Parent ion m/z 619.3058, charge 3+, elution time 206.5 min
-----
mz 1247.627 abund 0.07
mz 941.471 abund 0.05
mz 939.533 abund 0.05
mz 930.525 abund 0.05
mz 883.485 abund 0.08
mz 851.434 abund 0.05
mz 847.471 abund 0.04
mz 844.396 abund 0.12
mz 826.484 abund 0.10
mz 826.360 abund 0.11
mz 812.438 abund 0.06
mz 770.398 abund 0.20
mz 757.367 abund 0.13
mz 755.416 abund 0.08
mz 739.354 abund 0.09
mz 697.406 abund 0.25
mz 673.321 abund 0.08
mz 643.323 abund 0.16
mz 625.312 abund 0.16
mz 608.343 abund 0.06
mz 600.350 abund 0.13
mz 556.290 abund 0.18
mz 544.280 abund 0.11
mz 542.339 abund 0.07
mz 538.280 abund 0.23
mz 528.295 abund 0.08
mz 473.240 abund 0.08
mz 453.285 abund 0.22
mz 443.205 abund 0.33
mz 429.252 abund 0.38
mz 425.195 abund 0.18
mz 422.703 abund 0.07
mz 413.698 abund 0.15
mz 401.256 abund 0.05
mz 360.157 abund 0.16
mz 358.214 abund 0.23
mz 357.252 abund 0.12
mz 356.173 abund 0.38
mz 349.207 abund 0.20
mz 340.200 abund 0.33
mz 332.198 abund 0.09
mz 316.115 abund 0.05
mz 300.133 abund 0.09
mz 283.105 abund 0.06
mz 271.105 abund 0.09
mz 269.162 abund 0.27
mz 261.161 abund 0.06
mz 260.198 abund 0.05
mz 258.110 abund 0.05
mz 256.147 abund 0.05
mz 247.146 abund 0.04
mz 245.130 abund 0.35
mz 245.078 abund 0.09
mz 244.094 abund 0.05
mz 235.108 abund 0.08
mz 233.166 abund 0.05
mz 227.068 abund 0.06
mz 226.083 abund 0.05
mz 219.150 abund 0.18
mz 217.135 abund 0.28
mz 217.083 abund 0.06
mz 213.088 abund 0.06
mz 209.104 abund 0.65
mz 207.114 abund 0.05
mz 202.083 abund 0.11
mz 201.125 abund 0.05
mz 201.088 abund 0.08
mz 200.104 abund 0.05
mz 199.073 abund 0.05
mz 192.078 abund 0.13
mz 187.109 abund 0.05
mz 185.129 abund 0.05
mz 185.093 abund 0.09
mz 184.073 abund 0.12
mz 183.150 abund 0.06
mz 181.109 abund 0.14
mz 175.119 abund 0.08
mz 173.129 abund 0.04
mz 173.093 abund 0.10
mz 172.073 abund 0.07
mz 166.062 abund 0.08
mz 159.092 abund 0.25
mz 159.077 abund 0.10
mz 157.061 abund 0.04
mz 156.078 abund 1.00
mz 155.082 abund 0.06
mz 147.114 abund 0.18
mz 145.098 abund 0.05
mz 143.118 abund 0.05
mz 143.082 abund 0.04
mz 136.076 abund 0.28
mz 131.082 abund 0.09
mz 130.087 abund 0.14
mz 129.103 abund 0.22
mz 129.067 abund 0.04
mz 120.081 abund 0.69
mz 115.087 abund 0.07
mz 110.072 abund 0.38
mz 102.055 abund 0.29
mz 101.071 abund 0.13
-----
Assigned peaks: 156.078 -> y1 +H, 269.162 -> y2 +I, 340.200 -> y3 +A, 453.285 -> y4 +I, 600.350 -> y5 +F, 697.406 -> y6 +P, 349.207 -> y6(2+), 812.438 -> y7 +D, 941.471 -> y8 +E, 209.104 -> b2 +AH, 356.173 -> b3 +F, 443.205 -> b4 +S, 556.290 -> b5 +I, 643.323 -> b6 +S, 757.367 -> b7 +N, 844.396 -> b8 +S, 422.703 -> b8(2+), 425.195 -> b4-18, 538.280 -> b5-18, 625.312 -> b6-18, 739.354 -> b7-18, 413.698 -> b8-18(2+), 181.109 -> a2, 528.295 -> a5, 131.082 -> internal SA-28, 159.077 -> internal SA, 173.093 -> internal AE-28, 173.129 -> internal SI-28, 184.073 -> internal SN-18, 185.093 -> internal DP-28, 185.129 -> internal IA, 201.088 -> internal AE, 201.125 -> internal SI, 202.083 -> internal SN, 207.114 -> internal FS-28, 213.088 -> internal DP, 217.083 -> internal ED-28, 217.135 -> internal PF-28, 227.068 -> internal ED-18, 233.166 -> internal FI-28, 235.108 -> internal FS, 245.078 -> internal ED, 245.130 -> internal PF, 261.161 -> internal FI, 316.115 -> internal AED, 332.198 -> internal FIA, 358.214 -> internal PFI, 360.157 -> internal DPF, 429.252 -> internal PFIA, 473.240 -> internal DPFI, 542.339 -> internal PFIAI, 102.055 -> E immonium, 110.072 -> H immonium, 120.081 -> F immonium
Proposed peptide: AHFSISNSAEDPFIAIH (confident, 99%)
Modifications: none
Chemical formula: C84H122N22O26
Calculated monoisotopic mass: 1854.8901 Da
Error: +3.0 ppm
Backbone bonds with an ion: 15 of 16
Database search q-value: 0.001
Order not fixed by the main ion series: A1-H2

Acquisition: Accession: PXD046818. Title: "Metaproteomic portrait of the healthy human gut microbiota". The sample: organism: human gut metagenome; material: feces; clinical group: healthy. Protein digestion was performed with trypsin. Data were collected with HCD fragmentation on orbitrap.